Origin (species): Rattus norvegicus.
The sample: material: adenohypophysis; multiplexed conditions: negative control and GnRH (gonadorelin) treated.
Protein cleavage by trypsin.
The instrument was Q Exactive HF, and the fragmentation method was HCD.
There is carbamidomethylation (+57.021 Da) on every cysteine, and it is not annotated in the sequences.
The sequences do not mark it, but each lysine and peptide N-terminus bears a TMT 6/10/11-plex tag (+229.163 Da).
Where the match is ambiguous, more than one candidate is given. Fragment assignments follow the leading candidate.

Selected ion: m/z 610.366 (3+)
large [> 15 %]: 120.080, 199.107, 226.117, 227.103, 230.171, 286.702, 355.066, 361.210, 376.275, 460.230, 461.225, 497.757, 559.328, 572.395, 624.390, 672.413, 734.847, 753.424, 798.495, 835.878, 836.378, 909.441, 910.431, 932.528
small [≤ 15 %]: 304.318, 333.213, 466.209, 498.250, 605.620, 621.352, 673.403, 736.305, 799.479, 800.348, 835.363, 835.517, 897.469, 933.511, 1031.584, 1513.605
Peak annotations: 230.171: tag ion | 286.702: y3++ | 376.275: y1 | 559.328: b3 | 572.395: y3 | 672.413: b4 | 798.495: y5 | 932.528: b6
Leading candidate: VETLPYVPEPVK
Estimated probability: 99%
Modifications: only the fixed ones; Formula: C81[13C]8H143N15[15N]2O23; Monoisotopic mass: 1828.0752 Da; Explained intensity: 37%; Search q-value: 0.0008; Measured neutral mass: 1828.076 Da; Order not shown by the fragments: V1-T3, P5-Y6, P8-E9, P10-V11